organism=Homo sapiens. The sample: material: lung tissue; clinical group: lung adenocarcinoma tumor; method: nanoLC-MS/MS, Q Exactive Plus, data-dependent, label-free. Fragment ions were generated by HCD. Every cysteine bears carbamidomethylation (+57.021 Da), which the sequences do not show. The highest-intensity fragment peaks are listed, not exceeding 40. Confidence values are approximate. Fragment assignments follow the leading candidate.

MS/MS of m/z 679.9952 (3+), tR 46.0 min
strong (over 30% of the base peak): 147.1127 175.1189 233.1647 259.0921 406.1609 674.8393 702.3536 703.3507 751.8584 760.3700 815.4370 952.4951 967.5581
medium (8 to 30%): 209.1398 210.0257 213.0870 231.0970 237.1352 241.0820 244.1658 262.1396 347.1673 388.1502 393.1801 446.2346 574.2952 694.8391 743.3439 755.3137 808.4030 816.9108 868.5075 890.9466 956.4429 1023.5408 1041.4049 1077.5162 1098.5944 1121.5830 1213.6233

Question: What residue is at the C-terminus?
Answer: R, that is, arginine.

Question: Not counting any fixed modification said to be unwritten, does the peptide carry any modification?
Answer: No modification to report.

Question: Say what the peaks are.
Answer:
175.1189 y1
347.1673 y3
446.2346 y4
574.2952 y5
702.3536 y6
815.4370 y7
952.4951 y8
1023.5408 y9
674.8393 y12++
703.3507 y13++
760.3700 y14++
816.9108 y15++
259.0921 b2
406.1609 b3
694.8391 y13-NH3++
751.8584 y14-NH3++
808.4030 y15-NH3++
241.0820 b2-H2O
388.1502 b3-H2O
231.0970 a2

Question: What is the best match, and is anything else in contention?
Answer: EEFINGPNNAHIQQVGDR
Probability: 99%